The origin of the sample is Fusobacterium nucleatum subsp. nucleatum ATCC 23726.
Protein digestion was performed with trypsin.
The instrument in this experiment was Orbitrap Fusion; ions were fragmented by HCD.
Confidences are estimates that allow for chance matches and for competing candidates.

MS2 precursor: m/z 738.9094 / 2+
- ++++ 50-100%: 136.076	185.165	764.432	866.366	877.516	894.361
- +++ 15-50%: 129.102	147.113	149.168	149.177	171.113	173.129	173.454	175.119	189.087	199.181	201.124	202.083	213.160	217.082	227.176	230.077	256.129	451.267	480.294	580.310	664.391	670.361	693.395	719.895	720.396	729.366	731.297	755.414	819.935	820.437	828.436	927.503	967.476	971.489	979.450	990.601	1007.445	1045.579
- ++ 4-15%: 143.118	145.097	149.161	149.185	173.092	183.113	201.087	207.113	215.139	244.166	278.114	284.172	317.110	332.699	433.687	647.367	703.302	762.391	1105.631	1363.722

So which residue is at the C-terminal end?
Arginine [R].

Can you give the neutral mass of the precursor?
1475.804 Da; that is (m/z − 1.00728) times 2.

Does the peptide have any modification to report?
None to report.

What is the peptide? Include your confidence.
LGSNDILALEYLR
Match confidence: 0.99

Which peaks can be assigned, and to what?
175.12 -> y(1) | 451.27 -> y(3) | 580.31 -> y(4) | 693.40 -> y(5) | 764.43 -> y(6) | 877.52 -> y(7) | 990.60 -> y(8) | 1105.63 -> y(9) | 1363.72 -> y(12) | 171.11 -> b(2) | 143.12 -> a(2) | 317.11 -> internal-SND | 136.08 -> Imm-Y

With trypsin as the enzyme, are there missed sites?
No missed cleavages.

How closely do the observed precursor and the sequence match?
Error in ppm: +4.0 (calculated m/z 738.9065).

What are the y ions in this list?
y1, y3, y4, y5, y6, y7, y8, y9 and y12.